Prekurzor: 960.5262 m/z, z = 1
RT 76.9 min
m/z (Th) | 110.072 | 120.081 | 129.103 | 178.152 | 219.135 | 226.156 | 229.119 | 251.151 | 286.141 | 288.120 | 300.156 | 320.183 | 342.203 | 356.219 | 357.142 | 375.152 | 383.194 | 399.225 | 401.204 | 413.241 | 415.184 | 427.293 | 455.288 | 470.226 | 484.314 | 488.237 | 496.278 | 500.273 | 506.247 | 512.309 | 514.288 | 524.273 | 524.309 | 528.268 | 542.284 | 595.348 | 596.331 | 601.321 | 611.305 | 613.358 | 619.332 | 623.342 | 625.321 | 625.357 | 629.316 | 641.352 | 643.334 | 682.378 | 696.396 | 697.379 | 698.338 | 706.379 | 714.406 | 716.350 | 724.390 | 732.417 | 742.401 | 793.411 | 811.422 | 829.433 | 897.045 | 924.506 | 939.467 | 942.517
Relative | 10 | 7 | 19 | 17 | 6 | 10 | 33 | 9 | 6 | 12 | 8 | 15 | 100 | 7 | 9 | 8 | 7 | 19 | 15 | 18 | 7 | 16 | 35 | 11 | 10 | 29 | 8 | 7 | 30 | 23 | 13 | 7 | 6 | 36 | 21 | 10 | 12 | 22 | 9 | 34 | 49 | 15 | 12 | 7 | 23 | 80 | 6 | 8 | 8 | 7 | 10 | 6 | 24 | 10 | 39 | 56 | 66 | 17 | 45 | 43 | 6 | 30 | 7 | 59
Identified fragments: 219.135 y2 | 320.183 y3 | 506.247 y5 | 619.332 y6 | 732.417 y7 | 229.119 b2 | 342.203 b3 | 455.288 b4 | 512.309 b5 | 641.352 b6 | 742.401 b7 | 829.433 b8 | 488.237 y5-H2O | 601.321 y6-H2O | 714.406 y7-H2O | 623.342 b6-H2O | 724.390 b7-H2O | 811.422 b8-H2O | 427.293 a4 | 484.314 a5 | 613.358 a6 | 942.517 p-H2O | 288.120 int(GET) | 300.156 int(LGE) | 356.219 int(ELL) | 375.152 int(GETS) | 401.204 int(LGET) | 413.241 int(ELLG)
Rank 1: VELLGETSI - high
Modified residues: none; Calculated mass: 959.5175 Da; Bond coverage: 7 of 8; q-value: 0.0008; Source protein: DNA damage-binding protein 1 (DDB1, Q16531); Position in protein: 302-310

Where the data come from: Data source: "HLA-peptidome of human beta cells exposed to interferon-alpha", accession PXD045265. Source organism: Homo sapiens. Immunopeptidomics of the human ECN90 beta-cell line, resting or exposed to interferon-alpha, to see how the cytokine changes the HLA class I peptide repertoire. Only interferon-alpha-treated runs are present in this subset, with biological replicates split into odd and even HPLC fractions. These peptides were analyzed without prior protease digestion. The data come from Q Exactive HF.